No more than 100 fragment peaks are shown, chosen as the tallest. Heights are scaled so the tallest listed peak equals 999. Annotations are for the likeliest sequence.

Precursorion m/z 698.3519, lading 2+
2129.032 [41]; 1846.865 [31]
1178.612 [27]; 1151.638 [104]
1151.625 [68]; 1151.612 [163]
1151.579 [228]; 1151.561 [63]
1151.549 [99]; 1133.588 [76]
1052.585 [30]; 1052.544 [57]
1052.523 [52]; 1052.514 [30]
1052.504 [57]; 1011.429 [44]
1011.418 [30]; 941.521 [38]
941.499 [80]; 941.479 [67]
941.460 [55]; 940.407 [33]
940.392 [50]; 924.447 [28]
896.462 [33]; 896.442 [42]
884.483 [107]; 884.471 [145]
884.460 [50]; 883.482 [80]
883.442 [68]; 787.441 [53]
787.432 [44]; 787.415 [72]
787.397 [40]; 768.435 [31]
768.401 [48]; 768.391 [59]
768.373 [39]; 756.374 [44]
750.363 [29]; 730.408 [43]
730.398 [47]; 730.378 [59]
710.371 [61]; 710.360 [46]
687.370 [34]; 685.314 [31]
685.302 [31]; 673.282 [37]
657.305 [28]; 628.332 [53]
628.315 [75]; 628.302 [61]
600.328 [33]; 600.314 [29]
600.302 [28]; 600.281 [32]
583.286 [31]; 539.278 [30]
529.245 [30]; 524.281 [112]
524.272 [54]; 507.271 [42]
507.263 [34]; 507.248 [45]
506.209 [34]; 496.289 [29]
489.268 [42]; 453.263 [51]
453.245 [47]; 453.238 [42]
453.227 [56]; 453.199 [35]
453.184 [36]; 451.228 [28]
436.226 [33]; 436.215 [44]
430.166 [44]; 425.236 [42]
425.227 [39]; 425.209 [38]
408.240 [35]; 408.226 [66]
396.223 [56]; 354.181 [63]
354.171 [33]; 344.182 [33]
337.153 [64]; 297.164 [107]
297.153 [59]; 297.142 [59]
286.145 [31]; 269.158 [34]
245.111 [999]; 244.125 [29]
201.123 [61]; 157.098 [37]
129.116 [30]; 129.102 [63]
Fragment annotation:
| m/z | ion |
|---|---|
| 129.102 | a2 |
| 157.098 | b2 |
| 245.111 | y2 |
| 344.182 | y3 |
| 396.223 | internal-PAQV |
| 600.314 | a6 |
| 628.315 | b6 |
| 756.374 | b8 |
| 768.391 | y8 |
| 896.462 | a10 |
| 924.447 | b10 |
| 1052.514 | b11 |
| 1133.588 | b12-H2O |
| 1151.579 | b12 |
Proposed peptide: GVVDAWAGPAQVPE
Confidence: 90%
Other contenders: none found
Elemental formula: C63H94N16O20 | Calculated monoisotopic mass: 1394.6830 Da | Matched intensity: 29% | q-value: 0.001 | Protein: Leukosialin (SPN, P16150) | Species: Homo sapiens | Observed mass: 1394.689 Da | Residues the ladder does not order: G1-V2, V3-W6, A7-G8, P9-A10, P13-E14

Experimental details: The sample was sourced from Homo sapiens. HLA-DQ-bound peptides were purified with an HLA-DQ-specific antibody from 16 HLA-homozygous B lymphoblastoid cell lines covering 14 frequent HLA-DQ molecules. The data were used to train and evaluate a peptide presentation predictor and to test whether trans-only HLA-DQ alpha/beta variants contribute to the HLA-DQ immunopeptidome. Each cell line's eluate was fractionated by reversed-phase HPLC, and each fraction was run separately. Sample details: run type: fraction series; strain: IHW09090; material: HLA-homozygous B lymphoblastoid cells; medium: RPMI with 15% fetal bovine serum and sodium pyruvate; extract: HLA-DQ-bound peptides (SPVL3 antibody affinity eluate); fraction: RP-HPLC fraction 22. Protease treatment was omitted before the peptides were measured. Instrument used: TripleTOF 5600.